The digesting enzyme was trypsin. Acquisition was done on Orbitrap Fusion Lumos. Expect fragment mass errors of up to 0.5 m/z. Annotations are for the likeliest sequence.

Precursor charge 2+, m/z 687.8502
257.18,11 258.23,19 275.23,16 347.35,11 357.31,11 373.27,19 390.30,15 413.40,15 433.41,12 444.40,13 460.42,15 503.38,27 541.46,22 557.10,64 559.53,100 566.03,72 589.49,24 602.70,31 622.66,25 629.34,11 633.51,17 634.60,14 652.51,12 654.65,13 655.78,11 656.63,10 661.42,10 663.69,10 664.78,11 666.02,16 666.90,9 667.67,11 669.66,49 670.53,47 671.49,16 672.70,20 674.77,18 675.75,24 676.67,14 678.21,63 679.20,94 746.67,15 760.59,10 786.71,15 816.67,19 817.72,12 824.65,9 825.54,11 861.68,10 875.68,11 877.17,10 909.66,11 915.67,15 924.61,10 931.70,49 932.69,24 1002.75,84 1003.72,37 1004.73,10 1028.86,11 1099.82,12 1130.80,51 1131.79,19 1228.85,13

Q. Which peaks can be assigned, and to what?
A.
ion	m/z
y3	347.35
b3	373.27
b4	444.40
y4	460.42
b5-H2O	541.46
y10-H2O++	557.10
b5	559.53
y10++	566.03
y5	589.49
y11++	622.66
parent-H2O++	679.20
b7	786.71
y7	816.67
y7 iso1	817.72
b8	915.67
y8	931.70
y8 iso1	932.69
y9	1002.75
y9 iso1	1003.72
b10	1099.82
y10	1130.80
y10 iso1	1131.79
b11	1228.85

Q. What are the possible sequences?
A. MLQADQVELAEK (very strong)